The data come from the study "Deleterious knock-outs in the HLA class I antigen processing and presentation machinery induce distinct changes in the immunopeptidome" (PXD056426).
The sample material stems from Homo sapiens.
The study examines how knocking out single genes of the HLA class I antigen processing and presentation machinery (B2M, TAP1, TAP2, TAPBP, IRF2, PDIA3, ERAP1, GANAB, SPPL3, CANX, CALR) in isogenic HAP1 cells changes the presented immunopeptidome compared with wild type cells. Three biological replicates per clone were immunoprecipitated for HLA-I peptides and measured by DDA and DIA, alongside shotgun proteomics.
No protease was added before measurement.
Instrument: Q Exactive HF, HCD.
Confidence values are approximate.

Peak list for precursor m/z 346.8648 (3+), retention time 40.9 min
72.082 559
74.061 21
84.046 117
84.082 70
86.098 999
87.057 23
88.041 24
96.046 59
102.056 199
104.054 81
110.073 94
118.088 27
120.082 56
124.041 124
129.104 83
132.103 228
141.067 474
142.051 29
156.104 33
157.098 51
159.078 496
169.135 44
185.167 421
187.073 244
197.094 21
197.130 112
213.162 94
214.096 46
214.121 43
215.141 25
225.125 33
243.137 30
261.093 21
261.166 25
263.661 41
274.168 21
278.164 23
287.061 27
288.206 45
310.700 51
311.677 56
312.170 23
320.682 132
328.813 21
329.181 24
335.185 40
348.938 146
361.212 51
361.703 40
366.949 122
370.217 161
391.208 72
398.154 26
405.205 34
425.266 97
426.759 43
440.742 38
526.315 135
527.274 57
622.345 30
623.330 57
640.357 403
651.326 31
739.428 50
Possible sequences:
1. GELVNTHRL	99%
Molecular formula: C44H75N15O14 | Error: +10.4 ppm | Bonds covered: 7 of 8 | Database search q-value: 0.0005 | Taxon: Homo sapiens | Order not shown by the fragments: G1-E2
Peak annotations: 72.082: imm(V), 74.061: imm(T), 84.046: imm(E-H2O), 86.098: imm(L/I), 87.057: imm(N), 102.056: imm(E), 110.073: imm(H), 132.103: y1, 159.078: a2, 185.167: int LV-CO, 187.073: b2, 213.162: int LV, 214.121: int VN, 215.141: int EL-CO, 225.125: int EL-H2O, 243.137: int EL, 263.661: y4++, 288.206: y2, 311.677: y5-H2O++, 312.170: y5-NH3++, 320.682: y5++, 361.212: y6-H2O++, 361.703: y6-NH3++, 370.217: y6++, 425.266: y3, 426.759: y7++, 526.315: y4, 622.345: y5-H2O, 623.330: y5-NH3, 640.357: y5, 739.428: y6